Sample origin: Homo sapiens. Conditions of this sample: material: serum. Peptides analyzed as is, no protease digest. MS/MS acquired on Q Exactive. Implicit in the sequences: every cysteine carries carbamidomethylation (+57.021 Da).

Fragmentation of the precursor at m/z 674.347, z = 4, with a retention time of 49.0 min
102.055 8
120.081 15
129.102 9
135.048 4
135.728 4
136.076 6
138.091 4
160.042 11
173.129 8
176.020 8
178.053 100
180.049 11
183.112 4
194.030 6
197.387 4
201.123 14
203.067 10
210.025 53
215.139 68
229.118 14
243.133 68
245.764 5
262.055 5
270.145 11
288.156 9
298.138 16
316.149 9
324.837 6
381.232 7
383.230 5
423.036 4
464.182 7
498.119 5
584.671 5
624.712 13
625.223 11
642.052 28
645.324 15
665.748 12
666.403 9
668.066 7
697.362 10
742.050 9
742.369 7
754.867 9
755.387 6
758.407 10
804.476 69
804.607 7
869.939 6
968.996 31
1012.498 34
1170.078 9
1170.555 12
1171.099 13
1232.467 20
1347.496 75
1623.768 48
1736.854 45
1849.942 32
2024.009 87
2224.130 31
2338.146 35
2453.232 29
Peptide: LEIDSLSSLLDDMTKNDPFKARVS (confidence 90%)
Modifications: none | Chemical formula: C116H192N30O41S | Calculated monoisotopic mass: 2693.3582 Da | Share of listed intensity explained: 54% | Bonds covered: 11 of 23 | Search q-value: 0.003 | Neutral mass: 2693.359 Da | Residues the ladder does not order: L1-E2, S5-L6, M13-D17, P18-S24
Peak annotations: 102.06 imm(E), 120.08 imm(F), 173.13 int(SL-28), 183.11 int(SL-18), 201.12 int(SL), 203.07 int(DS), 215.14 a2, 229.12 int(ID), 243.13 b2, 270.15 int(SLS-18), 288.16 int(SLS), 298.14 int(IDS-18), 316.15 int(IDS), 697.36 y12^2, 742.05 y20^3, 754.87 y13^2, 758.41 b7, 804.48 y7, 969.00 y17^2, 1012.50 y18^2, 1170.08 y21^2, 1623.77 y14, 1736.85 y15, 1849.94 y16, 2024.01 y18, 2224.13 y20